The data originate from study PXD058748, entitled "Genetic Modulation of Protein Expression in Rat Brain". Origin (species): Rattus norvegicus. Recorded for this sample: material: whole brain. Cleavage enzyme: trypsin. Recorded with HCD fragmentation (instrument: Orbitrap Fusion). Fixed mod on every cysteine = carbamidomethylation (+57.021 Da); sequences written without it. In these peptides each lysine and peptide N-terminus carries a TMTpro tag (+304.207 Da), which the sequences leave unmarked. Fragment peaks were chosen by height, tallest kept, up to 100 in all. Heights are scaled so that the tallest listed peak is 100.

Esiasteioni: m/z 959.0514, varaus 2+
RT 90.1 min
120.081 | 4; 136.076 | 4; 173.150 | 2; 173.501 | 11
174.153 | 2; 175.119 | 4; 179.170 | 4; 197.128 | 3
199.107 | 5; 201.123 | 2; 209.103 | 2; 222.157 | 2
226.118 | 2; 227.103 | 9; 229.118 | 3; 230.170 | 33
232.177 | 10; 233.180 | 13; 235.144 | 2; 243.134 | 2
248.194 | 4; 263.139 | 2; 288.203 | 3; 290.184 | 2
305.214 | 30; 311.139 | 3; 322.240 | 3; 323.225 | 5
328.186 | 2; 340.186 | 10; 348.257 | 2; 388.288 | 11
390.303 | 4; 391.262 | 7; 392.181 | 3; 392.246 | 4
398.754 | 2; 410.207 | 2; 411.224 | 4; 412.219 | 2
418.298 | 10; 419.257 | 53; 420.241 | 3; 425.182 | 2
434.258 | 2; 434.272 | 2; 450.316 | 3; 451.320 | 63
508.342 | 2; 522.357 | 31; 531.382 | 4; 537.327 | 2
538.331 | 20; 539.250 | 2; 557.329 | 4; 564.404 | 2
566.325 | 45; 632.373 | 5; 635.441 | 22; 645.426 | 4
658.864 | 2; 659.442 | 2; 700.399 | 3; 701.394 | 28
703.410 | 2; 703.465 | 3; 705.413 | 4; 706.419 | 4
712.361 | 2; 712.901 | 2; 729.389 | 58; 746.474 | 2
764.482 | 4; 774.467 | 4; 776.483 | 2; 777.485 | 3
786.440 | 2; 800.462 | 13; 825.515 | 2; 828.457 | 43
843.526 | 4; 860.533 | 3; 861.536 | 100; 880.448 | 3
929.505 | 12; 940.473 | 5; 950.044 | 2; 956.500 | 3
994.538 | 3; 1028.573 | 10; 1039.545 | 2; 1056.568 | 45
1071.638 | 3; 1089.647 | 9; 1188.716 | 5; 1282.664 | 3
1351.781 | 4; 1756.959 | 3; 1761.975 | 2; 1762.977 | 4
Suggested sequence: NFYVEVPELAK
How sure: confident, 99%
Monoisotopic mass: 1916.0904 Da | Error: -1.1 ppm | Share of listed intensity explained: 74% | Neutral mass: 1916.088 Da | Residues whose order the peaks leave open: E5-V6
Fragment ions:
451.320 → y1
522.357 → y2
635.441 → y3
764.482 → y4
861.536 → y5
1089.647 → y7
1188.716 → y8
1351.781 → y9
419.257 → b1
566.325 → b2
729.389 → b3
828.457 → b4
1056.568 → b6
1282.664 → b8
746.474 → y4-H2O
843.526 → y5-H2O
1071.638 → y7-H2O
712.361 → b3-NH3
940.473 → b5-NH3
1039.545 → b6-NH3
391.262 → a1
538.331 → a2
701.394 → a3
800.462 → a4
1028.573 → a6
950.044 → precursor-H2O(2+)
197.128 → internal-VP
199.107 → internal-PE-CO
201.123 → internal-VE-CO
227.103 → internal-PE
229.118 → internal-VE
235.144 → internal-YV-CO
243.134 → internal-EL
263.139 → internal-YV
311.139 → internal-FY
328.186 → internal-VEV
340.186 → internal-PEL
392.181 → internal-YVE
410.207 → internal-FYV
411.224 → internal-PELA
539.250 → internal-FYVE
120.081 → immonium F
136.076 → immonium Y
305.214 → whole tag